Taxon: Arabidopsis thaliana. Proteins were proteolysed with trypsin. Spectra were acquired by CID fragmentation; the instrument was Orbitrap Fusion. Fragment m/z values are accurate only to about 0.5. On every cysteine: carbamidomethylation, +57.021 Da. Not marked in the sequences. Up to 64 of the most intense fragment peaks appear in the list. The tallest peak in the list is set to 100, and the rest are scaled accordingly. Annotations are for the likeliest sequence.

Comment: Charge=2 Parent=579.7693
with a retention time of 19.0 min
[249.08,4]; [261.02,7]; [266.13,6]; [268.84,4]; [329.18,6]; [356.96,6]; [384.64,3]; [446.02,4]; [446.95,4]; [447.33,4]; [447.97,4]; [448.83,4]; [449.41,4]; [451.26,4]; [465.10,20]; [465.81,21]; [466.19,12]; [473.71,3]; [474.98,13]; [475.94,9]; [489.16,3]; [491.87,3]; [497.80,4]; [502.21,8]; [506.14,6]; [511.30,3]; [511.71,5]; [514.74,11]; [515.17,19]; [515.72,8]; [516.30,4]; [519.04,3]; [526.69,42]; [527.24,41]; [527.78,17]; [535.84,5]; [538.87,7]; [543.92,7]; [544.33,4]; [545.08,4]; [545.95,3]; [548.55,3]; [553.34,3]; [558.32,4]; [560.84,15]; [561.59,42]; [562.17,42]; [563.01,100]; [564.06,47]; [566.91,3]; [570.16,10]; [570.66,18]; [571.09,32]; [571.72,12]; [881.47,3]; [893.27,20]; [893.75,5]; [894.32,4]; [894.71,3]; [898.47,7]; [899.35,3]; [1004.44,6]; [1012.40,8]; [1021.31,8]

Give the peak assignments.
261.02 [y2] | 893.27 [y8] | 1021.31 [y9] | 266.13 [b2] | 451.26 [b4] | 1012.40 [b9] | 249.08 [b2-NH3] | 571.09 [precursor-H2O++]

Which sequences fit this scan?
* HQNAFNGENK, 99%

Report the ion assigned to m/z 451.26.
Peak at m/z 451.26, assigned b4: the first 4 residues (HQNA), charge 1+.

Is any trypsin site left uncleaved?
No.

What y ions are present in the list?
y2, y8 and y9.